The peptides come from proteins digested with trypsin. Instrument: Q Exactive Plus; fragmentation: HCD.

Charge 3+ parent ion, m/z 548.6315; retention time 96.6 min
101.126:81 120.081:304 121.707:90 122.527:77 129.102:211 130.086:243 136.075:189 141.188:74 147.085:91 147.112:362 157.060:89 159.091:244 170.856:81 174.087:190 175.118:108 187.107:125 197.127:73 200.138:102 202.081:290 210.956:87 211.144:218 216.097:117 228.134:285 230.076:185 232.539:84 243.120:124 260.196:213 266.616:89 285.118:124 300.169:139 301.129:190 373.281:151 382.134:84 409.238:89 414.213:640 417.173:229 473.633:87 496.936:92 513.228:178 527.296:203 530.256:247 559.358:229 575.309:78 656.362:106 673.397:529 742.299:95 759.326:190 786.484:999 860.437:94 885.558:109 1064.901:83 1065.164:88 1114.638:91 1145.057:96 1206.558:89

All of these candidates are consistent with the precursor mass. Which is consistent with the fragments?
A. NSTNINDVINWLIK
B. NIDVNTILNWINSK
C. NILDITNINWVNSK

The answer is A, NSTNINDVINWLIK. The b and y ion matches total 11 for A, 2 for B and 2 for C.

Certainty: very high, 99%
Peak identities: 786.484 (y6), 414.213 (internal INW), 673.397 (y5), 147.112 (y1), 202.081 (b2), 228.134 (internal NI), 530.256 (b5), 159.091 (immonium W), 130.086 (y1-NH3), 559.358 (y4), 417.173 (b4), 260.196 (y2), 129.102 (y1-H2O), 527.296 (internal INWL), 301.129 (internal NW), 174.087 (a2), 759.326 (b7), 230.076 (internal ND), 513.228 (b5-NH3), 373.281 (y3), 300.169 (internal WL), 285.118 (b3-H2O), 216.097 (internal TN), 885.558 (y7), 200.138 (internal NI-CO), 742.299 (b7-NH3)